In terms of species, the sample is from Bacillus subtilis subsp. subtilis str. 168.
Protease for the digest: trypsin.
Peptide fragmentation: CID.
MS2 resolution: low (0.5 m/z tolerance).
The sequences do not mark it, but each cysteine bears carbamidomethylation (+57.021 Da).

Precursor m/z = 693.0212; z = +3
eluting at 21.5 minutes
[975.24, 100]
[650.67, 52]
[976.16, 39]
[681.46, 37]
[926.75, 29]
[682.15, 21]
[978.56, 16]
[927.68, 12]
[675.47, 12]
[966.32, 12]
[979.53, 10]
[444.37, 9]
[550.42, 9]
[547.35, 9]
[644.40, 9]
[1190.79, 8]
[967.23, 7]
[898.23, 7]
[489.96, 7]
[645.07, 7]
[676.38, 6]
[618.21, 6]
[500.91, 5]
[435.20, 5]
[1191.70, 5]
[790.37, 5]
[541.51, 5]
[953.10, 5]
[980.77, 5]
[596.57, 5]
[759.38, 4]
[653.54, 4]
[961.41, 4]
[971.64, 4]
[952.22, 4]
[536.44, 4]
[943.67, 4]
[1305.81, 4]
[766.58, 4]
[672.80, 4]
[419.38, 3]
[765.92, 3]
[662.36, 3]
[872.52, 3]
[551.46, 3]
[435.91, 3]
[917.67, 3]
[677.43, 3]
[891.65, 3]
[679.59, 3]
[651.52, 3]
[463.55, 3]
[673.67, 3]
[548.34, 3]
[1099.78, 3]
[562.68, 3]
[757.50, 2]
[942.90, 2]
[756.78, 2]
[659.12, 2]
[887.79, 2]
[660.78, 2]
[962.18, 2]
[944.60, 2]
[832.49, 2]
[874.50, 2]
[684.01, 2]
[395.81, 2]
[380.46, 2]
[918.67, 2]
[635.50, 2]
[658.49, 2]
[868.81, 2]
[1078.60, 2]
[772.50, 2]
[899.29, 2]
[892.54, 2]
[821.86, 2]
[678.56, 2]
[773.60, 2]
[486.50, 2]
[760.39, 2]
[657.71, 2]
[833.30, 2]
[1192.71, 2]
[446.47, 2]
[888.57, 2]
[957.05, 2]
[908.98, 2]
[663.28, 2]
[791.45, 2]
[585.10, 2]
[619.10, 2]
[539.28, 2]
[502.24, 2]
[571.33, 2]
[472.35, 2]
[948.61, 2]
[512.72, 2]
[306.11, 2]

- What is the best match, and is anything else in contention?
  KPGMSRDDLVSTNEKIMR
Reliability: secure, 99%
Could also be: nothing close

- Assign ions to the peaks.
  975.24 y17++ | 650.67 y17+++ | 926.75 y16++ | 978.56 y8+ | 966.32 y17-H2O++ or y17-NH3++ | 979.53 y8+ isotope | 444.37 b8++ | 550.42 b10++ | 547.35 y4+ | 644.40 b12++ or y11-H2O++ | 1190.79 y10+ | 1191.70 y10+ isotope | 790.37 y6+ | 653.54 y11++ | 1305.81 y11+ | 419.38 y3+ | 765.92 b14++ | 548.34 y4+ isotope | 832.49 y14++ | 791.45 y6+ isotope

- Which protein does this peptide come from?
  Malate dehydrogenase (mdh, P49814), residues 88 to 105.

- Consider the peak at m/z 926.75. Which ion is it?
  At m/z 926.75 the ion is y16++, which denotes the last 16 residues (GMSRDDLVSTNEKIMR), charge 2+.